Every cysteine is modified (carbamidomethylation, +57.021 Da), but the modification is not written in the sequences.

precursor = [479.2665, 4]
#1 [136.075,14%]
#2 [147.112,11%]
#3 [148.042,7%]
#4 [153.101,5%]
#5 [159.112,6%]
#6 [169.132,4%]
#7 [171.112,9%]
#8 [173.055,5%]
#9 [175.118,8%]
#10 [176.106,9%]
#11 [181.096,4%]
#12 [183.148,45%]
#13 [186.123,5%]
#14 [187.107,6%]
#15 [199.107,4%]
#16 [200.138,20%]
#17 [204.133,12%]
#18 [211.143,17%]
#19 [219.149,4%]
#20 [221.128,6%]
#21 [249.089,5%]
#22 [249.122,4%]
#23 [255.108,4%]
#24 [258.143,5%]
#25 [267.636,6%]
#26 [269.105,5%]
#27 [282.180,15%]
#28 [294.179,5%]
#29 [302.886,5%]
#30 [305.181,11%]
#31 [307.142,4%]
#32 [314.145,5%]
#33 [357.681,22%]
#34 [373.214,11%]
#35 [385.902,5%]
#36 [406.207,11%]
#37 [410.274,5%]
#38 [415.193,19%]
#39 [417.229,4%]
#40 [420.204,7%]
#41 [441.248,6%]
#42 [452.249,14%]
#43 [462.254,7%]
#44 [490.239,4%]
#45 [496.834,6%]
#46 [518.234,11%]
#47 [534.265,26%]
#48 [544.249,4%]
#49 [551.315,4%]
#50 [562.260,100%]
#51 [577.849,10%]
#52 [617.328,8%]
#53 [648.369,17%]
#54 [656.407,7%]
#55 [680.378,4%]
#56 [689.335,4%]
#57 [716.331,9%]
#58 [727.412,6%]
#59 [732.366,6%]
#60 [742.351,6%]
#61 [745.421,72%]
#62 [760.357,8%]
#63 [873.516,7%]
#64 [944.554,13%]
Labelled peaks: 147.112 is y1 +K; 204.133 is y2 +G; 305.181 is y3 +T; 452.249 is y4 +F; 551.315 is y5 +V; 648.369 is y6 +P; 745.421 is y7 +P; 373.214 is y7 2+; 873.516 is y8 +K; 944.554 is y9 +A; 577.849 is y11 2+ +PI; 314.145 is b2 +(+42.01)-DR; 415.193 is b3 +T; 562.260 is b4 +F; 760.357 is b6 +PT; 186.123 is y2-H2O; 187.107 is y2-NH3; 727.412 is y7-H2O; 544.249 is b4-H2O; 742.351 is b6-H2O; 420.204 is b7-H2O 2+; 534.265 is a4; 732.366 is a6; 171.112 is int. PT-CO; 181.096 is int. PT-H2O; 183.148 is int. PI-CO; 199.107 is int. PT; 200.138 is int. AK; 211.143 is int. PI; 221.128 is int. TF-CO; 249.122 is int. TF; 282.180 is int. PIA; 294.179 is int. PPV; 410.274 is int. PIAK; 441.248 is int. PPVF
Candidate sequences:
  (+42.01)-DRTFPTPIAKPPVFTGK	85%
Modified residues: acetylation on the N-terminus | Chemical formula: C90H140N22O24 | Calculated monoisotopic mass: 1913.0411 Da | Explained intensity: 73% | Backbone bonds with an ion: 13 of 16 | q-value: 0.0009 | Protein: Lipoamide acyltransferase component of branched-chain alpha-keto acid dehydrogenase complex, mitochondrial (Dbt, P53395) | Position in protein: 234-250 | Taxon: Mus musculus | Precursor neutral mass: 1913.037 Da

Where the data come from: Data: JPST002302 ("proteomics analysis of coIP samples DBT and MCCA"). This sample is of Mus musculus origin. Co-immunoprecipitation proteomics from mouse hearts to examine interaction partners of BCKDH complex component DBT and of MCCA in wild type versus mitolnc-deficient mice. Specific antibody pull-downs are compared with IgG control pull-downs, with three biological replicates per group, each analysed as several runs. The sample: genotype: wild type; treatment: anti-DBT antibody pull-down. The proteins underwent trypsin digestion. The instrument was Q Exactive, and the fragmentation method was HCD.